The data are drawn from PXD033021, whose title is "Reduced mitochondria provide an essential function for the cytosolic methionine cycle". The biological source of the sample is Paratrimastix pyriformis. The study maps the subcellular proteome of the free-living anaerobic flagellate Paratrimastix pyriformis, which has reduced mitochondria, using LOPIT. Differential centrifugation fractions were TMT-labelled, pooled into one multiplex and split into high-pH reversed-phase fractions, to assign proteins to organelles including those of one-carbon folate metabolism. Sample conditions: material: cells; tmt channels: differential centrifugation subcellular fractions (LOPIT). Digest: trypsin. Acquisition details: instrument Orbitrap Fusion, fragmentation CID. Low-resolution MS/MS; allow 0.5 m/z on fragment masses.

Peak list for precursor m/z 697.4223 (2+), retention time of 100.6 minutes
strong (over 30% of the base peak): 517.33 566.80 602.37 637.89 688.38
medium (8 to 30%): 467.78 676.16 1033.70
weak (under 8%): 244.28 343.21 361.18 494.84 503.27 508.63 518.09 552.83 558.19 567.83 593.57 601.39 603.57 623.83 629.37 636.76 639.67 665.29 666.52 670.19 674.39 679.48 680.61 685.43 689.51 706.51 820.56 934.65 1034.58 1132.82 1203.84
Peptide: (tmt)-HLLLNNVVAAT 99%
Modifications: a TMT 6/10/11-plex tag on the N-terminus; Formula: C60[13C]4H109N16[15N]O17; Theoretical neutral mass: 1392.8292 Da; Share of listed intensity explained: 85%; Cleavages seen: 8 of 10; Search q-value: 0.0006; Protein's organism: Paratrimastix pyriformis; Observed mass: 1392.830 Da
Peaks accounted for:
  467.78 b6 2+
  517.33 b7 2+
  566.80 b8 2+
  593.57 b3
  602.37 b9 2+
  637.89 b10 2+
  688.38 y7
  706.51 b4
  820.56 b5
  934.65 b6
  1033.70 b7
  1034.58 b7 M+1
  1132.82 b8
  1203.84 b9